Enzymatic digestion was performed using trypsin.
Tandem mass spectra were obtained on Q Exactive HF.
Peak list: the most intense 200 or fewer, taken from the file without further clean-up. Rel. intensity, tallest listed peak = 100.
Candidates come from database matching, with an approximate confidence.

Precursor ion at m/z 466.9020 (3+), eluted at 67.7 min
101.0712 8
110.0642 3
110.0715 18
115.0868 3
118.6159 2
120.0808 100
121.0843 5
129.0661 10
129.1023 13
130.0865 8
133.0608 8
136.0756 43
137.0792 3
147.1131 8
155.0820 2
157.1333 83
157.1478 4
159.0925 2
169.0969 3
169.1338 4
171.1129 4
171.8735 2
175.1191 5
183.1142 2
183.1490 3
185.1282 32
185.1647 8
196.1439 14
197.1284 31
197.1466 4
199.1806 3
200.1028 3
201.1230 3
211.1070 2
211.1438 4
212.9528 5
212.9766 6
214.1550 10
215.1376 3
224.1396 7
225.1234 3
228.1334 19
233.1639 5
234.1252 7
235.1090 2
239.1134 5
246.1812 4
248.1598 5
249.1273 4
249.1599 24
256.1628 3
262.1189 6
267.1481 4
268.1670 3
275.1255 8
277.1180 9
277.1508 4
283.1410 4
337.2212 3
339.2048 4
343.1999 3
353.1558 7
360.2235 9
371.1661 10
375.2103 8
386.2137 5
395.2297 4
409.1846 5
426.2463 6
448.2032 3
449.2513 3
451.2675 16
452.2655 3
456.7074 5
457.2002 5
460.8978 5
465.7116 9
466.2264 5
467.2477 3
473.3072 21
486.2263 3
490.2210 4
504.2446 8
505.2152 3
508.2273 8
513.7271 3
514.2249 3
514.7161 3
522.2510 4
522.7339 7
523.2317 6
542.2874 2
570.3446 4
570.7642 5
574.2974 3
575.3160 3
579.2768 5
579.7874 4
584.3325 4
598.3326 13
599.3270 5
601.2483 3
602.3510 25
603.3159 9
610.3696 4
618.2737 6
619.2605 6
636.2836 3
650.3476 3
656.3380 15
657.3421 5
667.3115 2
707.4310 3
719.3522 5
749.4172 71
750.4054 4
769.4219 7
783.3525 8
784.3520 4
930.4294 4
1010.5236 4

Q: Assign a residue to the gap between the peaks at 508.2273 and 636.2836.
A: Spacing 128.0563 -> glutamine (Q), residue mass 128.0586.

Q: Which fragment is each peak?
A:
ion	m/z
y1 +N	133.0608
y3 +HT	371.1661
y4 +H	508.2273
y5 +Q	636.2836
y6 +F	783.3525
y7 +F	930.4294
y8++ +N	522.7339
y9++ +L	579.2768
y3-H2O	353.1558
y4-H2O	490.2210
y5-H2O	618.2737
y5-NH3	619.2605
y7-H2O++	456.7074
y7-NH3++	457.2002
y8-H2O++	513.7271
y8-NH3++	514.2249
y9-NH3++	570.7642
b2-H2O	224.1396
b2-NH3	225.1234
b3-H2O	337.2212
b4-H2O	451.2675
b5-H2O	598.3326
b8-H2O	1010.5236
b9-H2O++	574.2974
a1	101.0712
a2	214.1550
parent-H2O+++	460.8978
NFF internal	409.1846
H immonium	110.0715
F immonium	120.0808
F immonium M+1	121.0843
y8++ M+1	523.2317
y6 M+1	784.3520

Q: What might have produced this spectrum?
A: QILNFFQHHTN [high, 99%]

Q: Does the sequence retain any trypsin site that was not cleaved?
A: None were missed.

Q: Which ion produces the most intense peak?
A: Peak m/z 120.0808 -> F immonium: the immonium ion of phenylalanine.

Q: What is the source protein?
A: RAB7A interacting MON1-CCZ1 complex subunit 1 (RIMOC1, E1BBG4), residues 283 to 293.